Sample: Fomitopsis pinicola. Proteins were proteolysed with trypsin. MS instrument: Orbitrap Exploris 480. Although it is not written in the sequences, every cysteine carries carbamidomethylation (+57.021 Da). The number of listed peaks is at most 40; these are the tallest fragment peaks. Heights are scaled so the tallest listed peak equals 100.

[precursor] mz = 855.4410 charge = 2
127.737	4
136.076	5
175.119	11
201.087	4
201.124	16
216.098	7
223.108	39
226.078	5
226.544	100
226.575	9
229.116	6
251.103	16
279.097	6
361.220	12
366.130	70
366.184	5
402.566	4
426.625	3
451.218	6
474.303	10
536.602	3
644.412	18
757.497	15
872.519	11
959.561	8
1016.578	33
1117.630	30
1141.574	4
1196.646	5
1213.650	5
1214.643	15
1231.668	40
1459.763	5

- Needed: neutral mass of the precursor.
  Using (m/z − 1.00728) × 2, the mass is 1708.867 Da.

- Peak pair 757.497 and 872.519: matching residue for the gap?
  Observed difference: 115.022. Matching residue: aspartate (D). Residue mass: 115.027.

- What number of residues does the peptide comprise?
  Peptide length = 16 residues.

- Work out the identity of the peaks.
  y1 +R: 175.119
y3 +SV: 361.220
y4 +L: 474.303
y6 +GL: 644.412
y7 +I: 757.497
y8 +D: 872.519
y9 +S: 959.561
y10 +G: 1016.578
y11 +T: 1117.630
y12 +N: 1231.668
y14 +DI: 1459.763
b2 +SY: 251.103
b3 +D: 366.130
y12-H2O: 1213.650
y12-NH3: 1214.643
a2: 223.108
internal LS: 201.124
internal NT: 216.098
internal YD: 279.097
imm Y: 136.076

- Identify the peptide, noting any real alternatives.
  - SYDINTGSDIGLLSVR (99%)